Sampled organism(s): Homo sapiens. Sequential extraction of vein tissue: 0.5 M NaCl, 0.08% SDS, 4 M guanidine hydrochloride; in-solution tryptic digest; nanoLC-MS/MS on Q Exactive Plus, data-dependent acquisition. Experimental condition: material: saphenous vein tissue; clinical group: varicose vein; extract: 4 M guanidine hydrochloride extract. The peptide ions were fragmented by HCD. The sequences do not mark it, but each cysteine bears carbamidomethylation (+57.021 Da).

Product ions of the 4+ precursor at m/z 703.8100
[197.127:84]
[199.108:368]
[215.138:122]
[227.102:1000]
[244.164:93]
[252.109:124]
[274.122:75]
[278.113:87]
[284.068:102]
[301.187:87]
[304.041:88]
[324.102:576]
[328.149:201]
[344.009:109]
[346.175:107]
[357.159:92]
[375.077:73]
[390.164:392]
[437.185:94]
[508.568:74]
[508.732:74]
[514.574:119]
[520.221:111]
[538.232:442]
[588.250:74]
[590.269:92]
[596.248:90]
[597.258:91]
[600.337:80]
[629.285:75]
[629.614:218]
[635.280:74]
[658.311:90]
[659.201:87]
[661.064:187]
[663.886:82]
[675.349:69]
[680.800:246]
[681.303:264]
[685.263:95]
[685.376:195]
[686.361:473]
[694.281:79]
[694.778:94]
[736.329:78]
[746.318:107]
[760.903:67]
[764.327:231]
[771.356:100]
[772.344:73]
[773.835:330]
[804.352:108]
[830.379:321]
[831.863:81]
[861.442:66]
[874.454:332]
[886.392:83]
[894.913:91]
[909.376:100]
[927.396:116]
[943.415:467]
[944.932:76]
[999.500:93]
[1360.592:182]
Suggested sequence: YCLTPEYPELGEPAHNHHAHNYY (confidence 99%)
Modified residues: only the fixed ones
Molecular formula: C127H170N34O38S
Calculated mass: 2811.2136 Da
Precursor mass error: -1.0 ppm
Bonds covered: 12 of 22
Measured neutral mass: 2811.211 Da
Stretches of unproven order: Y1-C2, G11-E12, P13-H17, H18-A19, H20-Y23
Assignments: {"b2": 324.10, "internal-TPE": 328.15, "internal-PEY": 390.16, "b3": 437.19, "b4-H2O": 520.22, "b4": 538.23, "y9-NH3^2+": 588.25, "y4": 596.25, "y16^3+": 629.29, "b5": 635.28, "y11^2+": 680.80, "y11^2+ isotope": 681.30, "y12-H2O^2+": 736.33, "b6-H2O": 746.32, "b6": 764.33, "y13^2+": 773.84, "y6": 804.35, "y14^2+": 830.38, "y15-NH3^2+": 886.39, "y15^2+": 894.91, "b7-H2O": 909.38, "b7": 927.40, "y16^2+": 943.42, "y11": 1360.59}